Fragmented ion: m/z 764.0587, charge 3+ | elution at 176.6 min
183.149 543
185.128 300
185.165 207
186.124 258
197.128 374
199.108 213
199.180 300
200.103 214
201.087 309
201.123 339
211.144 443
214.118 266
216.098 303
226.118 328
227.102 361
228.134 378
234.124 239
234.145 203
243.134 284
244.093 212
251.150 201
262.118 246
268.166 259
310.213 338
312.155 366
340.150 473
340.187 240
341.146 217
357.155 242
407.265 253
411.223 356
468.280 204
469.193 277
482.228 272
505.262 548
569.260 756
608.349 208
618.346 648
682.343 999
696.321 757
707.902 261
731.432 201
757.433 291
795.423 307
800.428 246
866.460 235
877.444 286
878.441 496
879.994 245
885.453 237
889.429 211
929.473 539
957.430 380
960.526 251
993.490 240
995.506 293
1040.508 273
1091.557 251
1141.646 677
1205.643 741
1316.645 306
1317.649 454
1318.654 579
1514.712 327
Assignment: (-17.03)-QDLENINFKPIEAIISSM(+15.99)TK (prob. 99%)
Modifications: cyclisation to pyroglutamate on the N-terminus and oxidation on M18 | Chemical formula: C101H164N24O34S | Precursor error: -0.9 ppm | Explained intensity: 40% | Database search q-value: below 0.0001 | Source protein: Signal recognition particle protein (ffh, Q8KD87) | Measured neutral mass: 2289.154 Da | Residues the ladder does not order: Q1-L3, N5-I6, N7-F8, P10-I11, S17-K20
Fragment matches:
  682.343 y6
  696.321 b6
  569.260 y5
  1205.643 y11
  1141.646 y11-CH4SO
  618.346 y6-CH4SO
  505.262 y5-CH4SO
  340.150 b3
  957.430 b8
  312.155 a3
  411.223 internal PIEA
  795.423 y7
  995.506 y9
  469.193 b4
  482.228 y4
  1091.557 y10-NH3
  340.187 internal PIE
  866.460 y8
  468.280 internal KPIE
  731.432 y7-CH4SO

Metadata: Sample organism: Chlorobaculum tepidum TLS. The sample: material: whole cell lysate; time: 20 hours post incubation. Proteins were digested with trypsin. MS2 fragmentation method: HCD.